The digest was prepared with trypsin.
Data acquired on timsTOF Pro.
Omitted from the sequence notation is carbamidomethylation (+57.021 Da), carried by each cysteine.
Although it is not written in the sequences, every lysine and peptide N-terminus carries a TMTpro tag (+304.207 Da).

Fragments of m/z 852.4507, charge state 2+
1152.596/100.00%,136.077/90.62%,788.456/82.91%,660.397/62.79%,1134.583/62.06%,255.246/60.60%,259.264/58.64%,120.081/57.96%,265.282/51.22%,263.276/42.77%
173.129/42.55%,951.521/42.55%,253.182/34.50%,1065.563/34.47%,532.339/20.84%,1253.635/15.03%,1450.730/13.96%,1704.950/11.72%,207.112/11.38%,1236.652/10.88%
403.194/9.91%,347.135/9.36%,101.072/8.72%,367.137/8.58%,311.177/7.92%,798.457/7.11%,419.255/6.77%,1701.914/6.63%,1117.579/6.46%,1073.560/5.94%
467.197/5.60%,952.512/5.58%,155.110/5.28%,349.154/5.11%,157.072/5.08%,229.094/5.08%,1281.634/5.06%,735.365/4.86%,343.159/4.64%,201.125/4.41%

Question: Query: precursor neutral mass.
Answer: With 1.00728 as the proton mass, (m/z − 1.00728) × 2 = 1702.887 Da.

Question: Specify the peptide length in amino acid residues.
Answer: 12 residues in total.

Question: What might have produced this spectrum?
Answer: NIQQYNSFVSLS (prob. 0.99)

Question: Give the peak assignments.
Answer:
* 419.255 = b1+ +N
* 532.339 = b2+ +I
* 660.397 = b3+ +Q
* 788.456 = b4+ +Q
* 951.521 = b5+ +Y
* 1065.563 = b6+ +N
* 1152.596 = b7+ +S
* 201.125 = y2-H2O+
* 735.365 = y7-H2O+
* 1134.583 = b7-H2O+
* 101.072 = immonium Q
* 120.081 = immonium F
* 136.077 = immonium Y

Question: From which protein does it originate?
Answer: cAMP-dependent protein kinase type I-alpha regulatory subunit (Prkar1a, G3H853), residues 369 to 380.

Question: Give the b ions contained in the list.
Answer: b1, b2, b3, b4, b5, b6 and b7.

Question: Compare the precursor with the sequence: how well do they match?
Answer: Referenced to the computed m/z of 852.4498, the error is +1.0 ppm.

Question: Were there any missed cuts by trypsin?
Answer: No missed sites.